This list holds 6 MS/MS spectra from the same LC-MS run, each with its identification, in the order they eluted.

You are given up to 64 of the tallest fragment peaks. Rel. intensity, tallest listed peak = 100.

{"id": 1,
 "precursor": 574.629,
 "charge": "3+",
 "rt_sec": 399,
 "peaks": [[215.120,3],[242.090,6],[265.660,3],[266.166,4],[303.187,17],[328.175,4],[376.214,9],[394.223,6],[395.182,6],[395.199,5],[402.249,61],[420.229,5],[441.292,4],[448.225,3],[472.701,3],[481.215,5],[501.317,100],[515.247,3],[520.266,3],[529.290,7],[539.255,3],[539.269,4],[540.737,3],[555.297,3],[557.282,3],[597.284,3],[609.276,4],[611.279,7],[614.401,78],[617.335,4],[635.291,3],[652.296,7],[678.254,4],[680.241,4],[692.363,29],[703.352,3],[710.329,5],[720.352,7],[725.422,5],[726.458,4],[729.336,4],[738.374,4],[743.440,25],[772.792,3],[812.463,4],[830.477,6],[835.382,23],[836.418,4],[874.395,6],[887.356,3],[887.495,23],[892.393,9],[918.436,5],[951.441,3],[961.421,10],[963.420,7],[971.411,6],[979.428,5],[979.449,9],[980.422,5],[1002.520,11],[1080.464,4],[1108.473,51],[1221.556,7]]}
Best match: HKQYYDGSEIVVAGR
Confidence in the match: 99%
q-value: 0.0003
Fragment annotation: 266.166 = b2, 376.214 = b3-H2O, 394.223 = b3, 402.249 = y4, 420.229 = KQY internal, 481.215 = b8-H2O(2+), 501.317 = y5, 529.290 = a4, 539.269 = b4-H2O, 557.282 = b4, 611.279 = b10(2+), 614.401 = y6, 652.296 = b11-NH3(2+), 720.352 = b5, 725.422 = y7-H2O, 743.440 = y7, 812.463 = y8-H2O, 830.477 = y8, 835.382 = b6, 874.395 = b7-H2O, 887.495 = y9, 892.393 = b7, 951.441 = a8, 961.421 = b8-H2O, 979.428 = b8, 1002.520 = y10, 1108.473 = b9, 1221.556 = b10

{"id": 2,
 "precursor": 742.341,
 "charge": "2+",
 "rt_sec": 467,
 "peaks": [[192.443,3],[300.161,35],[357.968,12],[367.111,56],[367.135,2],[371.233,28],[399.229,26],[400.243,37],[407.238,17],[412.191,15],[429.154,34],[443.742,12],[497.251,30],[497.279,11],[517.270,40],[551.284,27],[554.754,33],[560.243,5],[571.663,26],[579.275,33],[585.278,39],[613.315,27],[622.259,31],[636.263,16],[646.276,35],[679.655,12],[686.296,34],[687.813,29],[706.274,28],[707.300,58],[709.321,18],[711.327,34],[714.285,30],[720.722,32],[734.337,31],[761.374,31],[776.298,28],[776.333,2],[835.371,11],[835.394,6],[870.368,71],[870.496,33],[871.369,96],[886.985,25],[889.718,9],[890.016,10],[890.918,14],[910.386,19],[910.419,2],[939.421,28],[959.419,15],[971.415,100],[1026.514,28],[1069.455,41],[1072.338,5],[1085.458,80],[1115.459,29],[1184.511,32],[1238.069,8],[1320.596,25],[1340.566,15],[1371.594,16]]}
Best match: LGEVNTYADDMQK
Confidence in the match: 99%
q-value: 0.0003
Fragment annotation: 300.161 = b3, 399.229 = b4, 636.263 = y5, 707.300 = y6, 870.368 = y7, 971.415 = y8, 1085.458 = y9, 1184.511 = y10

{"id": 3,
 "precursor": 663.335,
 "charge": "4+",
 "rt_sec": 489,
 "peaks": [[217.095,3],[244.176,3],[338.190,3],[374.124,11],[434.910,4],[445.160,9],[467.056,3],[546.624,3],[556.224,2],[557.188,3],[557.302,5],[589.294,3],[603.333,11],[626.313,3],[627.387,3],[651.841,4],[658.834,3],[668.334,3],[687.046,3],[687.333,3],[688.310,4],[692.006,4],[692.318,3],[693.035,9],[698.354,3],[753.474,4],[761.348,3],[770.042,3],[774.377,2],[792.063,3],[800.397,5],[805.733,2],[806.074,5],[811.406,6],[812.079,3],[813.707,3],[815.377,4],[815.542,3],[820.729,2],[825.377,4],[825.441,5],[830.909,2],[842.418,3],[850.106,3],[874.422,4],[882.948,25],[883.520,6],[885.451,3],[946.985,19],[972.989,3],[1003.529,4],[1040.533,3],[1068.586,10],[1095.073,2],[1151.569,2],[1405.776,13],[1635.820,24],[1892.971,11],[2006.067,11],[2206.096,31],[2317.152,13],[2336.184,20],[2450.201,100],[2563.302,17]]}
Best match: SLDEEAIKEDDSIHWERPQKPK
Confidence in the match: 99%
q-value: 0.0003
Fragment annotation: 445.160 = DEEA internal, 556.224 = b5-H2O, 603.333 = y9(2+), 658.834 = parent-H2O(4+), 693.035 = y17(3+), 753.474 = y6, 874.422 = y14-NH3(2+), 882.948 = y14(2+), 946.985 = y15(2+), 1003.529 = y16(2+), 1068.586 = y8, 1095.073 = y18-NH3(2+), 1405.776 = y11, 1635.820 = y13, 1892.971 = y15, 2006.067 = y16, 2317.152 = y19-H2O, 2450.201 = y20, 2563.302 = y21

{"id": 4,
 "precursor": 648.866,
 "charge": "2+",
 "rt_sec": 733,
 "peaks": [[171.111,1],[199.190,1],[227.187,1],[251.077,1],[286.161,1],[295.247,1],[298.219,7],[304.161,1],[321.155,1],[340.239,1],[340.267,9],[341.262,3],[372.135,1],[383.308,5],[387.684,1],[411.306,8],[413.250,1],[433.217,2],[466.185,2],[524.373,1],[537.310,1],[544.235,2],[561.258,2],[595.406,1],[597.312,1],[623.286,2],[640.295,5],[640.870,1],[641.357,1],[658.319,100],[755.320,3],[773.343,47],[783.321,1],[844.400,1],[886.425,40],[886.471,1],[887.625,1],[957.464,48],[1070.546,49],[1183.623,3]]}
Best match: LLLAIDPQEER
Confidence in the match: 99%
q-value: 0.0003
Fragment annotation: 304.161 = y2, 524.373 = b5, 544.235 = y4-NH3, 561.258 = y4, 640.295 = y5-H2O, 658.319 = y5, 755.320 = y6-H2O, 773.343 = y6, 886.425 = y7, 957.464 = y8, 1070.546 = y9, 1183.623 = y10

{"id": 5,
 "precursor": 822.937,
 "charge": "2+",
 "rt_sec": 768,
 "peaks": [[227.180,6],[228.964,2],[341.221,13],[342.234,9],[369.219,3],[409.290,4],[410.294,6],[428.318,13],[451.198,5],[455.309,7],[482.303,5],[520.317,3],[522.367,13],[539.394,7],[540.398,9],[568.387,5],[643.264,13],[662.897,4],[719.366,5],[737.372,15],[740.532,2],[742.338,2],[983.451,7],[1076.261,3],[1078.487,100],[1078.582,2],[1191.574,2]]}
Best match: ILNLLPEDSVDSTTK
Confidence in the match: 90%
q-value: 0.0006
Fragment annotation: 341.221 = b3, 719.366 = y7-H2O, 737.372 = y7, 1078.487 = y10, 1191.574 = y11

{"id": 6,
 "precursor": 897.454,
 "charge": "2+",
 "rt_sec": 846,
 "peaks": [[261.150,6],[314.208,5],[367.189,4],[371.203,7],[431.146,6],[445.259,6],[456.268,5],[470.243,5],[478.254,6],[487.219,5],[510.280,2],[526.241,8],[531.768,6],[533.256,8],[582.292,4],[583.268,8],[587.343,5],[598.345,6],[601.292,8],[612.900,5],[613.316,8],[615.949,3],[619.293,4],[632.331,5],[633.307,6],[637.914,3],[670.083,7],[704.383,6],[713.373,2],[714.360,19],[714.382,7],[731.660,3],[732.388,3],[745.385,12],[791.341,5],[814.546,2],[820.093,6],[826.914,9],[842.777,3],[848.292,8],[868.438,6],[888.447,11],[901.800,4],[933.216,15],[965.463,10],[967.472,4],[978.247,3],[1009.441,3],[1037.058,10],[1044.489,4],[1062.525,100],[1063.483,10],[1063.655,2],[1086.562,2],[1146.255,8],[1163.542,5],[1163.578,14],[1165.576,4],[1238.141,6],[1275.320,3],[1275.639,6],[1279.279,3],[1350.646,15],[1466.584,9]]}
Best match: VTIMWTPPDSAVTGYR
Confidence in the match: 90%
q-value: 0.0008
Fragment annotation: 314.208 = b3, 445.259 = b4, 531.768 = y10(2+), 582.292 = y11(2+), 613.316 = b5-H2O, 704.383 = a6, 714.360 = b6-H2O, 732.388 = b6, 868.438 = y8, 888.447 = parent-H2O(2+), 965.463 = y9, 1062.525 = y10, 1163.578 = y11

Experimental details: For digestion, trypsin was used.